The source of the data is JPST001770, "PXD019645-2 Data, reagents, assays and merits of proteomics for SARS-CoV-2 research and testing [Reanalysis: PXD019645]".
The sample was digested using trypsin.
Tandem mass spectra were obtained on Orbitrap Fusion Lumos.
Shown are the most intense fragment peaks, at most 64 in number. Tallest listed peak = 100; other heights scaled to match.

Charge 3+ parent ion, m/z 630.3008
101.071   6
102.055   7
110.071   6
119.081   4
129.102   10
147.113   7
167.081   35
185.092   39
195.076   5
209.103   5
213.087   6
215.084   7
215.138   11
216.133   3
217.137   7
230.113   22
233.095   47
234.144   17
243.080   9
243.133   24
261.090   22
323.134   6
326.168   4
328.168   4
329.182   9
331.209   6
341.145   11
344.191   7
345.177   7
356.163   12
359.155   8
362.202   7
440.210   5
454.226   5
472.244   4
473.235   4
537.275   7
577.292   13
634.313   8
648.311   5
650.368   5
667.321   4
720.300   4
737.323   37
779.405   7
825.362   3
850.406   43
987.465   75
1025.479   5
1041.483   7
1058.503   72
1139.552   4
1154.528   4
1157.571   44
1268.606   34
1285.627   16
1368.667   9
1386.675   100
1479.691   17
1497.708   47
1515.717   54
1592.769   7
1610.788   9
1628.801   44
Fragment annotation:
101.071 → immonium Q
102.055 → a1
110.071 → immonium H
129.102 → y1-H2O
147.113 → y1
209.103 → int AH
215.138 → int LE-CO
216.133 → y2-H2O
230.113 → int TQ
233.095 → a2
234.144 → y2
243.080 → b2-H2O
243.133 → int LE
261.090 → b2
329.182 → int TQV
341.145 → int ETQ-H2O
344.191 → y3-H2O
345.177 → y3-NH3
356.163 → b3-H2O
359.155 → int ETQ
362.202 → y3
473.235 → y4-NH3
577.292 → y5
634.313 → y11-H2O^2+
720.300 → y6-NH3
737.323 → y6
850.406 → y7
987.465 → y8
1041.483 → y9-NH3
1058.503 → y9
1139.552 → y10-H2O
1157.571 → y10
1268.606 → y11-NH3
1285.627 → y11
1368.667 → y12-H2O
1386.675 → y12
1497.708 → y13-H2O
1515.717 → y13
1610.788 → y14-H2O
1628.801 → y14
Putative peptide: EMLETQVAHLC[Carbamidomethyl]SQQSK
Confidence in the match: almost certain, 99%
Runners-up: none found
Formula: C77H129N23O28S2
Calculated mass: 1887.8819 Da
Precursor mass error: -0.7 ppm
Backbone bonds with an ion: 13 of 15
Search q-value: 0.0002
Residues whose order the peaks leave open: E1-M2, S12-Q13